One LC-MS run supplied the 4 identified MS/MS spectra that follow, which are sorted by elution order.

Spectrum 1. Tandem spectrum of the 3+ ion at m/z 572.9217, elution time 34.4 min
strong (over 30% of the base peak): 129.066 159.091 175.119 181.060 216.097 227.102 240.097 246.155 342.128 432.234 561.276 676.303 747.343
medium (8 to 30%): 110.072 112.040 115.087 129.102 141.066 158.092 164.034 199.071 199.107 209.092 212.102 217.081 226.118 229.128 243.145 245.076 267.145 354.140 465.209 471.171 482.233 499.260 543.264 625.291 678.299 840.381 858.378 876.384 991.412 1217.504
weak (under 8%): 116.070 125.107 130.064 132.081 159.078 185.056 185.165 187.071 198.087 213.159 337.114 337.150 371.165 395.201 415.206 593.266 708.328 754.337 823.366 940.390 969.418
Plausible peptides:
1. (ac)-SQNKPEDEADEWAR | 0.90
Neutral mass: 1715.743 Da
Matched peaks: 158.092 -> y(1)-NH3+; 159.078 -> internal-AD-CO; 159.091 -> imm(W); 175.119 -> y(1)+; 187.071 -> internal-AD; 199.107 -> internal-PE-CO; 209.092 -> internal-PE-H2O; 217.081 -> internal-ED-CO; 227.102 -> internal-PE; 229.128 -> y(2)-NH3+; 240.097 -> b(2)-H2O+; 243.145 -> internal-NK; 245.076 -> internal-ED; 246.155 -> y(2)+; 342.128 -> internal-PED; 354.140 -> b(3)-H2O+; 415.206 -> y(3)-NH3+; 432.234 -> y(3)+; 471.171 -> internal-PEDE; 482.233 -> b(4)-H2O+; 543.264 -> y(4)-H2O+; 561.276 -> y(4)+; 676.303 -> y(5)+; 708.328 -> b(6)-H2O+; 747.343 -> y(6)+; 858.378 -> y(7)-H2O+; 876.384 -> y(7)+; 991.412 -> y(8)+; 1217.504 -> y(10)+

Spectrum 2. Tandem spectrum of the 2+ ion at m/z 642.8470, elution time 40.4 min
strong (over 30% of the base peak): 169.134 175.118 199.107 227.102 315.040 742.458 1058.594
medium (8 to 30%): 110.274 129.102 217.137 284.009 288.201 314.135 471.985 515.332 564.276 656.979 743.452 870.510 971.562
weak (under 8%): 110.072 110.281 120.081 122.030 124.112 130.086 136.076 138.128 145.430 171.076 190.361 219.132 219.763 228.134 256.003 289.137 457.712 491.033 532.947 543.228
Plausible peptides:
1. PESTQVQNILR | 0.99
Neutral mass: 1283.679 Da
Matched peaks: 175.118 -> y(1)+; 199.107 -> a(2)+; 227.102 -> b(2)+; 228.134 -> internal-QV; 288.201 -> y(2)+; 314.135 -> b(3)+; 515.332 -> y(4)+; 742.458 -> y(6)+; 870.510 -> y(7)+; 971.562 -> y(8)+; 1058.594 -> y(9)+

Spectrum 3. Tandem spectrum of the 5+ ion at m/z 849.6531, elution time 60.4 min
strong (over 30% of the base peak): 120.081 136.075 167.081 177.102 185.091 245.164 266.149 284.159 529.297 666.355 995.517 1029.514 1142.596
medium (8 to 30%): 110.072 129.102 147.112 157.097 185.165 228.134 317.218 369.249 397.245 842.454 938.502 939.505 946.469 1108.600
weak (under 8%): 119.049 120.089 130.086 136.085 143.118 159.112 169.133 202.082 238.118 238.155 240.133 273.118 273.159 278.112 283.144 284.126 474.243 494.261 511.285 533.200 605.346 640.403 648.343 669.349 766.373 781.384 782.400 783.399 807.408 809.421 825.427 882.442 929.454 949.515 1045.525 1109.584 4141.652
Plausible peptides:
1. GFPVAHSIYGIPSVINSANYVYFLGLEKVLTLDHPDAVK | 0.90
Neutral mass: 4243.229 Da
Matched peaks: 110.072 -> imm(H); 120.081 -> imm(F); 129.102 -> y(1)-H2O+; 130.086 -> y(1)-NH3+; 136.075 -> imm(Y); 147.112 -> y(1)+; 157.097 -> internal-PS-CO; 159.112 -> y(3)++; 167.081 -> internal-PS-H2O; 177.102 -> a(2)+; 185.091 -> internal-PS; 202.082 -> internal-NS; 228.134 -> internal-IN; 266.149 -> internal-PSV-H2O; 273.118 -> internal-NSA; 278.112 -> internal-NY; 284.159 -> internal-PSV; 317.218 -> y(3)+; 397.245 -> internal-IPSV; 511.285 -> y(5)-H2O+; 529.297 -> y(5)+; 648.343 -> y(6)-H2O+; 666.355 -> y(6)+; 781.384 -> y(7)+; 809.421 -> b(8)+; 995.517 -> y(9)+; 1029.514 -> b(10)+; 1108.600 -> y(10)+; 1142.596 -> b(11)+

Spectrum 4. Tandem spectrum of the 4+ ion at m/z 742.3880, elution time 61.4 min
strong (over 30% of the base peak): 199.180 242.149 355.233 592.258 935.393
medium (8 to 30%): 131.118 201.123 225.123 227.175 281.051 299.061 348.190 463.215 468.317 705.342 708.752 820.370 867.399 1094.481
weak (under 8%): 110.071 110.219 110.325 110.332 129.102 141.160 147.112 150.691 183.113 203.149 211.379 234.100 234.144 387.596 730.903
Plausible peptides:
1. LQIIIEVTEMLHNASLLIDDIEDNSK | 0.90
Neutral mass: 2965.523 Da
Matched peaks: 110.071 -> imm(H); 129.102 -> y(1)-H2O+; 147.112 -> y(1)+; 183.113 -> internal-VT-H2O; 199.180 -> internal-II-CO; 201.123 -> internal-VT; 225.123 -> b(2)-NH3+; 227.175 -> internal-II; 234.144 -> y(2)+; 242.149 -> b(2)+; 348.190 -> y(3)+; 355.233 -> b(3)+; 463.215 -> y(4)+; 468.317 -> b(4)+; 592.258 -> y(5)+; 705.342 -> y(6)+; 820.370 -> y(7)+; 935.393 -> y(8)+

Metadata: The sample is from Homo sapiens. For digestion, trypsin was used. Note that fragmentation was by HCD.